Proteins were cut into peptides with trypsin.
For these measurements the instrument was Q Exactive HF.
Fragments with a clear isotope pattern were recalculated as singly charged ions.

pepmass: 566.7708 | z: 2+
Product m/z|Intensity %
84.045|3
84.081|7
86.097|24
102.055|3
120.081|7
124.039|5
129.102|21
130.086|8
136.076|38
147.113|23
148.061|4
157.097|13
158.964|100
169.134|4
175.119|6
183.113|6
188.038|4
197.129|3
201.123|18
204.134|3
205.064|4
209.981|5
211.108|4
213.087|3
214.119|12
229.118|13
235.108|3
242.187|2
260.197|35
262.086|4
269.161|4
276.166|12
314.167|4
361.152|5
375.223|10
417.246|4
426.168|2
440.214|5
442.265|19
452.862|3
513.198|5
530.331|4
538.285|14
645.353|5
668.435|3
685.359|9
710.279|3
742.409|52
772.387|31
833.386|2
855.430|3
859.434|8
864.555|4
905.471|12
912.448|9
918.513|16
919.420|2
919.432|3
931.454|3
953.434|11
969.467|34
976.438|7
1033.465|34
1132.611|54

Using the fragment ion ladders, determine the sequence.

With m/z 566.7708 and charge 2+, the precursor has a neutral mass of 1131.527 Da.

y ladder, starting at 19.018 for water plus a proton, read from the C-terminus:
y1 147.113: +128.095 = K
y2 260.197: +113.084 = L/I
y3 375.223: +115.026 = D
y4 538.285: +163.062 = Y
y5 685.359: +147.074 = F
y6 772.387: +87.028 = S
y7 919.420: +147.033 = M(+15.99)
y8 976.438: +57.018 = G
y9 1033.465: +57.027 = G
Between the last y ion and the whole peptide (MH+): 99.07 = V

b ions in order from the N-terminus, measured from a proton (1.007):
b? 157.097: +156.090 = a gap (could be R, or G + V, in either order)
b? 214.119: +57.022 = G
b? 361.152: +147.033 = M(+15.99)

For the matched peptide, VGGM[+15.9949]SFYDIK, the calculated mass is 1131.527 Da. Note that the steps do not separate L from I.

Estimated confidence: secure, 99%
Matched peaks:
y1: 147.113
y2: 260.197
y3: 375.223
y4: 538.285
y5: 685.359
y6: 772.387
y7: 919.420
y8: 976.438
y9: 1033.465
b2: 157.097
b3: 214.119
b4: 361.152
y1-17: 130.086
y2-18: 242.187
y7-64: 855.430
y8-64: 912.448
y9-64: 969.467
a2: 129.102
internal-GGM[+15.9949]: 262.086
internal-FYD: 426.168
internal-SFYD: 513.198
immonium K-17: 84.081
immonium L/I: 86.097
immonium F: 120.081
immonium Y: 136.076